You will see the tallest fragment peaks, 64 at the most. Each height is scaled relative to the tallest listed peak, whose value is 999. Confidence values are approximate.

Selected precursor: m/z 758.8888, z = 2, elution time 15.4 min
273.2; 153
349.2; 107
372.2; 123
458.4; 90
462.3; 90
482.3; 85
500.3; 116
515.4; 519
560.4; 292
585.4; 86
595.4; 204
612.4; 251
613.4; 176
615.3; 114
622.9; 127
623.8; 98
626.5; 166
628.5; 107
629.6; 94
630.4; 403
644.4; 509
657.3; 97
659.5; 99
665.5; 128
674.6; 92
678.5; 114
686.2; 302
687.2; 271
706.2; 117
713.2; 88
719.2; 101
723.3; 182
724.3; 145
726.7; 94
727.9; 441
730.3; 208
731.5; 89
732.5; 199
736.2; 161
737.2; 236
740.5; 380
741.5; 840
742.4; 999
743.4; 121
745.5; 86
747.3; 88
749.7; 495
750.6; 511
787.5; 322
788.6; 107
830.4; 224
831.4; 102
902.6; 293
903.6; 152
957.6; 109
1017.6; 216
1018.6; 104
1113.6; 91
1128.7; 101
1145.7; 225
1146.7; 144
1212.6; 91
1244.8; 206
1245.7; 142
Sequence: [Carbamidomethyl]-SQVQDDQVRVTGK
Probability: 0.75
Explained peaks: 273.2 b2, 372.2 b3, 482.3 b4-H2O, 500.3 b4, 560.4 y5, 615.3 b5, 622.9 y11++, 659.5 y6, 713.2 b6-NH3, 730.3 b6, 731.5 b6 isotope, 749.7 prec-H2O++, 787.5 y7, 788.6 y7 isotope, 830.4 a7, 902.6 y8, 903.6 y8 isotope, 957.6 b8, 1017.6 y9, 1018.6 y9 isotope, 1113.6 b9, 1128.7 y10-NH3, 1145.7 y10, 1146.7 y10 isotope, 1212.6 b10, 1244.8 y11, 1245.7 y11 isotope

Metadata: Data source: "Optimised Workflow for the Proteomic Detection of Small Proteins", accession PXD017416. organism=Bacillus subtilis subsp. subtilis str. 168. Experimental condition: strain: 168 trp+; material: cells (intracellular proteins); extract: Lys-C digest; method: LTQ Orbitrap Elite, CID. The peptide ions were fragmented by CID. MS2 resolution: low (0.5 m/z tolerance).